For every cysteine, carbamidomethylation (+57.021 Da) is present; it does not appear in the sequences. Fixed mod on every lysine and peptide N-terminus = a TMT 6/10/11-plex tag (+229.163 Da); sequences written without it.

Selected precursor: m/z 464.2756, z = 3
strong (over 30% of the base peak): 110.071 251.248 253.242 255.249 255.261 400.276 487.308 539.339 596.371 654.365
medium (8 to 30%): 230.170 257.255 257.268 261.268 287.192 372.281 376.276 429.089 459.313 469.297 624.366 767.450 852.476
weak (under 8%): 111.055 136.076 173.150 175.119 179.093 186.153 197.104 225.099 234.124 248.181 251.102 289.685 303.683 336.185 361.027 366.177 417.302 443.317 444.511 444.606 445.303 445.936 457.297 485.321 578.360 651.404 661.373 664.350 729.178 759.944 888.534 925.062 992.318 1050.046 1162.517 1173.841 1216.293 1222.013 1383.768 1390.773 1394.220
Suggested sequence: GLSHLDYK, 0.99
Mods: only the fixed ones; Elemental formula: C58[13C]8H105N13[15N]2O17; Precursor error: +2.0 ppm; Matched intensity: 64%; Bonds covered: 7 of 7; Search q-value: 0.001; Order not shown by the fragments: none
Interpreted peaks: 110.071 (imm H), 136.076 (imm Y), 197.104 (int SH-CO), 225.099 (int SH), 230.170 (whole tag), 287.192 (b(1)), 303.683 (b(4)-H2O(2+)), 366.177 (int HLD), 372.281 (a(2)), 376.276 (y(1)), 400.276 (b(2)), 459.313 (a(3)), 469.297 (b(3)-H2O), 487.308 (b(3)), 539.339 (y(2)), 596.371 (a(4)), 624.366 (b(4)), 654.365 (y(3)), 767.450 (y(4)), 852.476 (b(6))

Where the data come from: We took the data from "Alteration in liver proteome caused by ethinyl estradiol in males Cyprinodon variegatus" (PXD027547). The sample was sourced from Cyprinodon variegatus. Recorded for this sample: run type: fraction series; material: liver; sex: male; TMT mix: 5 ethinyl estradiol 100 ng/L pools and 5 solvent control (DMSO) pools; time: 7 days exposure. Proteins were cut into peptides with trypsin. The instrument in this experiment was LTQ Orbitrap Elite.